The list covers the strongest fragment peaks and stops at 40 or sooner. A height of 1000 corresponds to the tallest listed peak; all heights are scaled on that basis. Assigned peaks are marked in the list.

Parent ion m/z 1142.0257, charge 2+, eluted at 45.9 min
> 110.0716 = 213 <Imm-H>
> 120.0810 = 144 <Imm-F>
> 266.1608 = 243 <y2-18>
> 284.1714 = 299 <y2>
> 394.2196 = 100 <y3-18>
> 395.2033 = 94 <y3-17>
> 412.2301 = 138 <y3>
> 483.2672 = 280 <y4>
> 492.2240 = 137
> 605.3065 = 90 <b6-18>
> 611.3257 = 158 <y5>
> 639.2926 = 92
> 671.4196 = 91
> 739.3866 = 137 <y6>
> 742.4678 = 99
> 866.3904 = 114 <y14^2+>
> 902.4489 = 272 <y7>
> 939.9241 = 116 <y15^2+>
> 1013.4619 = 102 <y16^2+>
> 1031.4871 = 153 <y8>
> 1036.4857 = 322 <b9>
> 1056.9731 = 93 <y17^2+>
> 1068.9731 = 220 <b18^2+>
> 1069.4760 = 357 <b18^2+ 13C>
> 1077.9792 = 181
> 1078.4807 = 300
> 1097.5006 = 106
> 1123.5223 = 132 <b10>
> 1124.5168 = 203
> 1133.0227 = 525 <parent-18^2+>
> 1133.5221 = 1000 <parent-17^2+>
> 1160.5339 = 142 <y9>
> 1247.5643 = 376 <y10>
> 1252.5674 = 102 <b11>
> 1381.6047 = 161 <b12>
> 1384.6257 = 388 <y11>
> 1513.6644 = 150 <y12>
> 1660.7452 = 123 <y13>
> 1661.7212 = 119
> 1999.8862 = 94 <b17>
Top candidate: GLSFFAFEHSEEYQQAQHK, probability 99%
Modified residues: none | Theoretical neutral mass: 2282.0392 Da | Precursor error: -1.1 ppm | Intensity explained: 84% | Source protein: Ribosome quality control complex subunit TCF25 (TCF25, Q9BQ70) | Observed mass: 2282.037 Da | Residues the ladder does not order: G1-L2

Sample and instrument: Source organism: Homo sapiens. Digestion enzyme: trypsin. For these spectra the fragmentation method was HCD.